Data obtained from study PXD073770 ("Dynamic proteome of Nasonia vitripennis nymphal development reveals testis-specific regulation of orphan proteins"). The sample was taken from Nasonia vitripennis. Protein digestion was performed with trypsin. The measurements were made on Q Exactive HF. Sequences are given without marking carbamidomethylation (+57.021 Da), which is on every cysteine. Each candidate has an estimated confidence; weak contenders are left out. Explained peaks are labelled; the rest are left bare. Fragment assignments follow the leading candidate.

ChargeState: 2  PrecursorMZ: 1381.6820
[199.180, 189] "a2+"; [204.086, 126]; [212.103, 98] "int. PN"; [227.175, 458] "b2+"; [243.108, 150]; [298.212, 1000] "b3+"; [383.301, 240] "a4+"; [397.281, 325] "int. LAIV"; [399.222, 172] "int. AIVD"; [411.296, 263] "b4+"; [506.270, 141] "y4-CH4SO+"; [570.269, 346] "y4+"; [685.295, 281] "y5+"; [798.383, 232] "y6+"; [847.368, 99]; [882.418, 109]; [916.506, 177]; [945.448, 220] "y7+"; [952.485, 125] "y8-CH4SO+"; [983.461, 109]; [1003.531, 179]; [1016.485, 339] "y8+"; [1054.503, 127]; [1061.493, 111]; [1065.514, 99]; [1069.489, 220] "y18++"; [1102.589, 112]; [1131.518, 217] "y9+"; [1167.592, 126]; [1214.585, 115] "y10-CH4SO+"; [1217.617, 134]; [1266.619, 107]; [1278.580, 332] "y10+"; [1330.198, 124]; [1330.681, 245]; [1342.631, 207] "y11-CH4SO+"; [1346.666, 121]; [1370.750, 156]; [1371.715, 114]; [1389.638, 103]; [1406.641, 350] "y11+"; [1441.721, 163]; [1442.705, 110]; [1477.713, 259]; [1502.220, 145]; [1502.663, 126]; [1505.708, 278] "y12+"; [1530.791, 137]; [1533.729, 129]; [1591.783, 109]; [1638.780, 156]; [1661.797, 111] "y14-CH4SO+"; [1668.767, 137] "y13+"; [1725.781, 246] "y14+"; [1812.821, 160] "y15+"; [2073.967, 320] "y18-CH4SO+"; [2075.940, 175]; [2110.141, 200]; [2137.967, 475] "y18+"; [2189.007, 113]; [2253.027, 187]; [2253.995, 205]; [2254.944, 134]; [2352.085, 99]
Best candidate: ILAIVDPNNSGYVQFDAFLDFM(ox)TR (confidence 0.99)
Formula: C126H188N30O38S; Calculated mass: 2761.3422 Da; Share of listed intensity explained: 60%; Bond coverage: 16 of 23; Observed mass: 2761.349 Da; Residues the ladder does not order: V5-D6, P7-N9, F21-R24